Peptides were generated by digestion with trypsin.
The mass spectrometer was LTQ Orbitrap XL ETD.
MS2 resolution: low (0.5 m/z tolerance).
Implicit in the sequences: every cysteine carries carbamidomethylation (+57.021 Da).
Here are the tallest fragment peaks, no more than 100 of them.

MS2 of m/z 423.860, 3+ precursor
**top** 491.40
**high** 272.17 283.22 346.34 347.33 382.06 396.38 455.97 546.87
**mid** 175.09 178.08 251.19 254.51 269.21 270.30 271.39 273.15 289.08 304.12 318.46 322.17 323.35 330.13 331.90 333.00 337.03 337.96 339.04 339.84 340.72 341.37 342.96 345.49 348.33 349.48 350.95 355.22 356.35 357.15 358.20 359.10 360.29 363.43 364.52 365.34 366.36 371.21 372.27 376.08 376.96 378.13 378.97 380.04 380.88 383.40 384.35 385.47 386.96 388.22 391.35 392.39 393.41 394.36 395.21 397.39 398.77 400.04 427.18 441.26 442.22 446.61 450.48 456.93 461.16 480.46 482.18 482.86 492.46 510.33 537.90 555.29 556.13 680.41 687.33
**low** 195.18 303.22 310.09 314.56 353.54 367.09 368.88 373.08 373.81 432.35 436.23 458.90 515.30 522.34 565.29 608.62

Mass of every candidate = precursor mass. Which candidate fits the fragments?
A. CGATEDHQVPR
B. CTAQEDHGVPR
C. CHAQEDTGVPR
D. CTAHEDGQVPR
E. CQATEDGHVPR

CQATEDGHVPR, choice E.

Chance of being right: 99%
Fragment ions:
y1	175.09
y2	272.17
y5^2	283.22
b2	289.08
y6^2	340.72
b3	360.29
y3	371.21
b7^2	382.06
y7-H2O^2	396.38
b8^2	450.48
y8^2	455.97
b4	461.16
y9^2	491.40
y5	565.29
y6	680.41